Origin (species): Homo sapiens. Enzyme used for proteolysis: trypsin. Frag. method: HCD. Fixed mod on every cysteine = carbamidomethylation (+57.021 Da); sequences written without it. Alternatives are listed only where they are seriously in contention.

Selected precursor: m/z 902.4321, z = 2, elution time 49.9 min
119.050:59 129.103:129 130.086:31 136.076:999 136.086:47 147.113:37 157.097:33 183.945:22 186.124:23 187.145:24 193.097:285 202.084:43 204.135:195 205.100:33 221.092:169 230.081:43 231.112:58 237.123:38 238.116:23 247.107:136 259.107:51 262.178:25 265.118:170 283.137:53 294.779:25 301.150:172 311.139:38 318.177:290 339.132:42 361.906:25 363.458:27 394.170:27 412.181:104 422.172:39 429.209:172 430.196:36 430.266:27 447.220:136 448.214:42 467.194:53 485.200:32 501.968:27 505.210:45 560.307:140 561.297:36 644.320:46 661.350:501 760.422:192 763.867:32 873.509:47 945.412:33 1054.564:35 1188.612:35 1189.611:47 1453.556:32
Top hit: GYYTMSNNLVTLENGK (0.99)
Modified residues: none | Chemical formula: C78H122N20O27S | Monoisotopic mass: 1802.8509 Da | Precursor mass error: -0.7 ppm | Matched intensity: 79% | Protein's organism: Homo sapiens | Residues whose order the peaks leave open: G1-Y2, Y3-T4, S6-N8
Explained peaks:
ion	m/z
y1	147.113
y2	204.135
y3	318.177
y4	447.220
y5	560.307
y6	661.350
y7	760.422
y8	873.509
y11	1188.612
b2	221.092
b4	485.200
y1-H2O	129.103
y1-NH3	130.086
y2-H2O	186.124
y3-NH3	301.150
y4-H2O	429.209
y4-NH3	430.196
y6-NH3	644.320
b4-H2O	467.194
a2	193.097
internal SN	202.084
internal YT-CO	237.123
internal YT-H2O	247.107
internal YT	265.118
Imm-Y	136.076
y11 isotope	1189.611